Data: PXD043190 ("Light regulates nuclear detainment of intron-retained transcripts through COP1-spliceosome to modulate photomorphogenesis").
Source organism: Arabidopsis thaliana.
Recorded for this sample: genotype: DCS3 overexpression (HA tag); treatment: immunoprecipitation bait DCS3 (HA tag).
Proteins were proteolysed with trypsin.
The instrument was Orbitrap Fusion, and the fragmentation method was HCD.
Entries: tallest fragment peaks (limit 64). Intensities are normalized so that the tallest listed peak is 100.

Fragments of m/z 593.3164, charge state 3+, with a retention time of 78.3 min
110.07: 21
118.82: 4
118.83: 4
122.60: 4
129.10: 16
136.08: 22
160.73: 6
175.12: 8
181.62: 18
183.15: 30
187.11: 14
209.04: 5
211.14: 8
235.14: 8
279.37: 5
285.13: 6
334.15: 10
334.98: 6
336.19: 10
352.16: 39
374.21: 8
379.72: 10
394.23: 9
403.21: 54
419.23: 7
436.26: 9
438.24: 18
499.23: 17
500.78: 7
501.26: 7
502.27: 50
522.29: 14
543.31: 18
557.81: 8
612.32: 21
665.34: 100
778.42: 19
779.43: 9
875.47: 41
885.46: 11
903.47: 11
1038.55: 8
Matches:
  DVHFLKYPIYVGGNR | 0.99
PTMs: none
Chemical formula: C84H124N22O21
Error: -2.1 ppm
Matched intensity: 72%
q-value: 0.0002
Order not shown by the fragments: D1-H3, K6-Y7, G12-N14
Explained peaks:
y1	175.12
y4	403.21
y5	502.27
y6	665.34
y7	778.42
y8	875.47
y8^2	438.24
b3	352.16
b4	499.23
b5	612.32
b7	903.47
b3-H2O	334.15
b7-H2O	885.46
a2	187.11
int PI-CO	183.15
int PI	211.14
int HF	285.13
int YPI	374.21
imm. H	110.07
imm. Y	136.08